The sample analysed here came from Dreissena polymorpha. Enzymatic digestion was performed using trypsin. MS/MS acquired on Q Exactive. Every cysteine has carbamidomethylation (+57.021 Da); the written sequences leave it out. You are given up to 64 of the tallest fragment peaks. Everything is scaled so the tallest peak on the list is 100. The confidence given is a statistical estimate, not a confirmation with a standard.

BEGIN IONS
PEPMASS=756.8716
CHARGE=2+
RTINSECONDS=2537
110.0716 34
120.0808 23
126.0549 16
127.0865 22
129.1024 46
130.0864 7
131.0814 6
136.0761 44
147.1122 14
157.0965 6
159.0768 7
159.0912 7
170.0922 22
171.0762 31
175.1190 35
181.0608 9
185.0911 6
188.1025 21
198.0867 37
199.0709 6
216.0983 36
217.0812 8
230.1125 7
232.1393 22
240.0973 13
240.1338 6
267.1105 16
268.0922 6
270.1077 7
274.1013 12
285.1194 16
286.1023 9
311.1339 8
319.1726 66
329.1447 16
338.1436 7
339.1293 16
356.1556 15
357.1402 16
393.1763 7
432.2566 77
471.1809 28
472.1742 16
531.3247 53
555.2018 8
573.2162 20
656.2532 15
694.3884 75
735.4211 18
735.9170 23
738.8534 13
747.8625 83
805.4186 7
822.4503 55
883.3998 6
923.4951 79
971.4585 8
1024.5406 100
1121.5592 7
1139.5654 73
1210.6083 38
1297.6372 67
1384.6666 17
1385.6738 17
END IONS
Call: QSSADTTQYVLSGR 99%
Modified residues: none
Elemental formula: C62H101N19O25
Share of listed intensity explained: 72%
Bonds covered: 13 of 13
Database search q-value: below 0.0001
Source protein: SHC-transforming protein 1 (DPMN_115168, A0A9D4QTI0)
Protein positions: 408-421
Taxon: Dreissena polymorpha
Residues whose order the peaks leave open: none
Annotated peaks:
175.1190: y1
232.1393: y2
319.1726: y3
432.2566: y4
531.3247: y5
694.3884: y6
822.4503: y7
923.4951: y8
1024.5406: y9
1139.5654: y10
1210.6083: y11
1297.6372: y12
1384.6666: y13
216.0983: b2
805.4186: y7-17
1121.5592: y10-18
198.0867: b2-18
199.0709: b2-17
285.1194: b3-18
286.1023: b3-17
356.1556: b4-18
357.1402: b4-17
471.1809: b5-18
573.2162: b6-17
188.1025: a2
747.8625: parent-18^2+
131.0814: int. SA-28
159.0768: int. SA
217.0812: int. DT
230.1125: int. TQ
274.1013: int. SAD
393.1763: int. TQY
136.0761: Imm-Y
1385.6738: y13 13C